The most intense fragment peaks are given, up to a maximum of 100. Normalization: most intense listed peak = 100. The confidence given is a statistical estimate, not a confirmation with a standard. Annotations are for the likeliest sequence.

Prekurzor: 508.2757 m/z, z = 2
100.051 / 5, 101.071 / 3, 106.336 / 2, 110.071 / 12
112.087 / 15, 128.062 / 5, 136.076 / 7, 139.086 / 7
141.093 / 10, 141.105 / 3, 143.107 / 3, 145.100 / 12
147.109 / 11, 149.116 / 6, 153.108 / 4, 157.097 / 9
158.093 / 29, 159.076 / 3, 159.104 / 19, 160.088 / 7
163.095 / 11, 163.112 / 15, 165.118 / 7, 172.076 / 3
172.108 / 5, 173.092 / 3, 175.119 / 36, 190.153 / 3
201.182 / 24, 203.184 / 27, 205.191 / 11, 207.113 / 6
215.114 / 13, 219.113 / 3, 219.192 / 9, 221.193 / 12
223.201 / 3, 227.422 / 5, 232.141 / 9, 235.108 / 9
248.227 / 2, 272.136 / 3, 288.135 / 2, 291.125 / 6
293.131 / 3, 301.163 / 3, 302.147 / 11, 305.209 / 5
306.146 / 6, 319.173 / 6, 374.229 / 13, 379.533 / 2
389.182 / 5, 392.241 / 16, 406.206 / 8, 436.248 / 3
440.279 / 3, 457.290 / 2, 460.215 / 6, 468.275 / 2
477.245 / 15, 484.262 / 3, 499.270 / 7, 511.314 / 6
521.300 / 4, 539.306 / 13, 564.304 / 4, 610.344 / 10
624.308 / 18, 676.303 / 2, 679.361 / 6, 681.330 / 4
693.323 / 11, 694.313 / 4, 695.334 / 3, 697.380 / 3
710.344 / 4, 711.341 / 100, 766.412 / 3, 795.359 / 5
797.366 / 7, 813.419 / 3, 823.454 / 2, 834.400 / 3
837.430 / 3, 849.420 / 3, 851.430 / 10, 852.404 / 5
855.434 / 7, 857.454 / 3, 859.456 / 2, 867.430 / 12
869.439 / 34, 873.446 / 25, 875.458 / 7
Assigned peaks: 112.087 immonium R-NH3, 158.093 y1-NH3+, 175.119 y1+, 215.114 y2-NH3+, 232.141 y2+, 288.135 internal FAS-H2O, 301.163 y3-H2O+, 302.147 y3-NH3+, 306.146 internal FAS, 319.173 y3+, 389.182 y4-NH3+, 392.241 b1+, 406.206 y4+, 460.215 y5-NH3+, 477.245 y5+, 499.270 precursor-H2O++, 511.314 a2+, 521.300 b2-H2O+, 539.306 b2+, 610.344 b3+, 624.308 y6+, 679.361 b4-H2O+, 697.380 b4+, 766.412 b5-H2O+
Rank 1: [+304.2054]-SFASSGR
Match confidence: near certain, 99%
Not ruled out: none close
Formula: C36[13C]7H70N13[15N]O14
Share of listed intensity explained: 30%
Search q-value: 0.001
Neutral mass: 1014.537 Da

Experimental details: The sample was prepared from Capra hircus. Sample conditions: strain: Anhui white goat; material: ovary; itraq mix: prepubertal and pubertal ovaries. Proteins were cut into peptides with trypsin. These spectra were measured on Q Exactive HF.